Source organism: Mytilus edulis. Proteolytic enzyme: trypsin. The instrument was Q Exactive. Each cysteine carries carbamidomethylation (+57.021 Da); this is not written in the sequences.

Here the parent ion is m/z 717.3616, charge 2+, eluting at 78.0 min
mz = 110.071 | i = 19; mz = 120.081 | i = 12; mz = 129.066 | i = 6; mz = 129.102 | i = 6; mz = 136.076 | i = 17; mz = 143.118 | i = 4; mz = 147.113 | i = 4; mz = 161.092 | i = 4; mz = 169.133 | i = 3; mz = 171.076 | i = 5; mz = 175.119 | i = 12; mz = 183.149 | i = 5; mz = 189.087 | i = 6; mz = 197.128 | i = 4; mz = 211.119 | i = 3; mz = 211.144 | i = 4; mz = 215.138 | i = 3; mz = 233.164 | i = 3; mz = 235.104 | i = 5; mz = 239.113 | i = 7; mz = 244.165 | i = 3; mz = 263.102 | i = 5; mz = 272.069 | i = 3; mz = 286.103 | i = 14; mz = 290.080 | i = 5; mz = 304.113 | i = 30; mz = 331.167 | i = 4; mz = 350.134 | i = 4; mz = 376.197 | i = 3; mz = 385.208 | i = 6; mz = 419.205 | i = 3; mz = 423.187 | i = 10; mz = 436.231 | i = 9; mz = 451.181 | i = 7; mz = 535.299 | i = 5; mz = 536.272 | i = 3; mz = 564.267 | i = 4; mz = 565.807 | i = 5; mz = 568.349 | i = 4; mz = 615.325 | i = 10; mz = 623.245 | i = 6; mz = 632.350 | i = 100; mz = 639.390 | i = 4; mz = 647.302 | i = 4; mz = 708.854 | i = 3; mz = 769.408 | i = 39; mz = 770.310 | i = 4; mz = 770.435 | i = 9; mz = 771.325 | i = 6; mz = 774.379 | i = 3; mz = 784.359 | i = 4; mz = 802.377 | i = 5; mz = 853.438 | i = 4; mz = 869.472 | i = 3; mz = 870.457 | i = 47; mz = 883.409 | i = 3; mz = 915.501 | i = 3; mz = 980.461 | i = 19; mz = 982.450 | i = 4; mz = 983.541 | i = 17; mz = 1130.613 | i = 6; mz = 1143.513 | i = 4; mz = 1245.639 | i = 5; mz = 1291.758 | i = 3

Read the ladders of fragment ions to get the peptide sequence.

The precursor has m/z 717.3616 and charge 2+, which gives a neutral mass of 1432.709 Da.

y ions: C-terminus first, starting mass water plus a proton (19.018):
y1 175.119: +156.101 = R
y3 436.231: +261.112 = perhaps F + N (order unknown)
y4 535.299: +99.068 = V
y5 632.350: +97.051 = P
y6 769.408: +137.058 = H
y7 870.457: +101.049 = T
y8 983.541: +113.084 = L/I
y9 1130.613: +147.072 = F
y10 1245.639: +115.026 = D
Spacing between the final y ion and MH+: 188.08 = perhaps G + M, or S + T (order unknown)

Start at 1.007 (a proton) and follow the b series from the N-terminus:
b2 189.087: +188.080 = perhaps G + M, or S + T (order unknown)
b3 304.113: +115.026 = D
b4 451.181: +147.068 = F
b5 564.267: +113.086 = L/I
b7 802.377: +238.110 = perhaps H + T (order unknown)

These steps get as far as <188.080>DFLTHPV<261.112>R, leaving the gaps open. Read L as L or I.

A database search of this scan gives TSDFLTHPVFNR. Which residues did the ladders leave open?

TS weighs 188.080, for the gap of 188.080.
FN weighs 261.111, for the gap of 261.112.
The peptide's calculated mass is 1432.710 Da.

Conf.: 99%
Matched peaks: H immonium (110.071), F immonium (120.081), a2 (161.092), internal PV-CO (169.133), b2-H2O (171.076), y1 (175.119), b2 (189.087), internal PV (197.128), internal TH-CO (211.119), internal LT (215.138), internal TH (239.113), internal DF (263.102), b3-H2O (286.103), b3 (304.113), internal SDF (350.134), y6++ (385.208), y3-NH3 (419.205), a4 (423.187), y3 (436.231), b4 (451.181), y4 (535.299), a5 (536.272), b5 (564.267), y9++ (565.807), y5-NH3 (615.325), y5 (632.350), b6-H2O (647.302), precursor-NH3++ (708.854), y6 (769.408), a7 (774.379), b7-H2O (784.359), b7 (802.377), y7-NH3 (853.438), y7 (870.457), y8 (983.541), y9 (1130.613), y10 (1245.639)